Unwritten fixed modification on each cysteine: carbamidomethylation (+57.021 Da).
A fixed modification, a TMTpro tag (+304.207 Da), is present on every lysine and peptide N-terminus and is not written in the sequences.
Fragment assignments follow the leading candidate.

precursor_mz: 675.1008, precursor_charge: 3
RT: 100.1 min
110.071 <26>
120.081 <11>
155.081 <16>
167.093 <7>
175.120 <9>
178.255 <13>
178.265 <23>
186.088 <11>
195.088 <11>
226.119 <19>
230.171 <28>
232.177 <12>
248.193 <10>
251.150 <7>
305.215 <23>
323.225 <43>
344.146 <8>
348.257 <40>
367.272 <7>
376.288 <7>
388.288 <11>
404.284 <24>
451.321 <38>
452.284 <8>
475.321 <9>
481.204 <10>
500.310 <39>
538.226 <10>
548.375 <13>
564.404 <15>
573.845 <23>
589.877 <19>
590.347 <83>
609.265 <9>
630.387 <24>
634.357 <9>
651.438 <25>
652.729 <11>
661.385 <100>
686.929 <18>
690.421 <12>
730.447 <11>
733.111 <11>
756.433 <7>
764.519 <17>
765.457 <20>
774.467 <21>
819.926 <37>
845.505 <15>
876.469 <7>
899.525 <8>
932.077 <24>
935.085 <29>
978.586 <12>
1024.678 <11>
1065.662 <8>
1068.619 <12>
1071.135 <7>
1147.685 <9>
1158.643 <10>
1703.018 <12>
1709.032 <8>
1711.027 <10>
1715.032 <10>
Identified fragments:
451.32  y1 +K
564.40  y2 +L
651.44  y3 +S
764.52  y4 +L
1024.68  y6 +FL
452.28  b1 +F
500.31  b3 2+ +KD
573.85  b4 2+ +F
630.39  b5 2+ +L
686.93  b6 2+ +L
730.45  b7 2+ +S
120.08  Imm-F
305.22  tag ion
Match: FKDFLLSLK (near certain)
Formula: C79[13C]21H162N14[15N]6O22; Species: Mus musculus; Observed mass: 2022.281 Da

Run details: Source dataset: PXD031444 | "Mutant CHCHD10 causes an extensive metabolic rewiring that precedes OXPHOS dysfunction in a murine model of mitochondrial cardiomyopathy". Sampled organism(s): Mus musculus. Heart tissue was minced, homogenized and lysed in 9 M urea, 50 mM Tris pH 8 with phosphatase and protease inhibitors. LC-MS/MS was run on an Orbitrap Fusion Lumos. Sample details: material: heart. The protease here was trypsin. The instrument in this experiment was Orbitrap Fusion Lumos; ions were fragmented by HCD.